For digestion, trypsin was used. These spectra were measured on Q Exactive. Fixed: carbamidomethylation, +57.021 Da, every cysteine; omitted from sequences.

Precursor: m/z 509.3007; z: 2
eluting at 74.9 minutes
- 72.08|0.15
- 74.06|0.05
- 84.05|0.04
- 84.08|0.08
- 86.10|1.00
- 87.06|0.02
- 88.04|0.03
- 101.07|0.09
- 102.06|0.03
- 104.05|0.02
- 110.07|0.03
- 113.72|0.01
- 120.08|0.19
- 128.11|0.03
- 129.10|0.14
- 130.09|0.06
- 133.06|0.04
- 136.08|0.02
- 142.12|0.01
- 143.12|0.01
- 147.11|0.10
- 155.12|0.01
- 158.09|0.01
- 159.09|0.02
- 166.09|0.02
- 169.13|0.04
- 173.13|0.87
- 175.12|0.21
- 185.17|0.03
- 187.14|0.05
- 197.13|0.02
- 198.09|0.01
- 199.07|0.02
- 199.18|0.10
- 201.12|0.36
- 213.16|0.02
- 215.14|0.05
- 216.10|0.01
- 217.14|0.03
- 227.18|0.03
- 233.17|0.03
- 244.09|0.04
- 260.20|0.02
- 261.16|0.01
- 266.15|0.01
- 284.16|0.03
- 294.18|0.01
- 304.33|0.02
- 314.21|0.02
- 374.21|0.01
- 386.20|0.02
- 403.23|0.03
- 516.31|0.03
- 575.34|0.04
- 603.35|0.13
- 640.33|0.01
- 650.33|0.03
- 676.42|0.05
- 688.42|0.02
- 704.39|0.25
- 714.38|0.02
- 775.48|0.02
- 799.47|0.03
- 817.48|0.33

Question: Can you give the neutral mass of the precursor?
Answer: By the relation M = (m/z − 1.00728) × 2, M is 1016.587 Da.

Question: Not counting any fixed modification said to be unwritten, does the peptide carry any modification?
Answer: No modifications to list.

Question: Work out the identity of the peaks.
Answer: 175.12 = y(1) +R; 403.23 = y(3) +LD; 516.31 = y(4) +I; 603.35 = y(5) +S; 704.39 = y(6) +T; 817.48 = y(7) +L; 201.12 = b(2) +TV; 314.21 = b(3) +L; 158.09 = y(1)-NH3; 386.20 = y(3)-NH3; 799.47 = y(7)-H2O; 74.06 = a(1); 173.13 = a(2); 185.17 = internal VL-CO; 187.14 = internal LT-CO; 197.13 = internal LT-H2O; 199.18 = internal IL-CO; 213.16 = internal VL; 215.14 = internal LT; 227.18 = internal IL; 72.08 = immonium V; 86.10 = immonium L/I; 88.04 = immonium D

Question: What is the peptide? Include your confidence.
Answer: TVLTSILDR (prob. 99%)

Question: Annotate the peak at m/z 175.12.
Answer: Assignment for m/z 175.12: y(1), i.e. the last residue (R), charge 1+.

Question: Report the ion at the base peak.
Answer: The ion immonium L/I accounts for m/z 86.10: the immonium ion of leucine or isoleucine.

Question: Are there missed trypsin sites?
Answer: The peptide contains none.

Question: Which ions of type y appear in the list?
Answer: y1, y3, y4, y5, y6 and y7.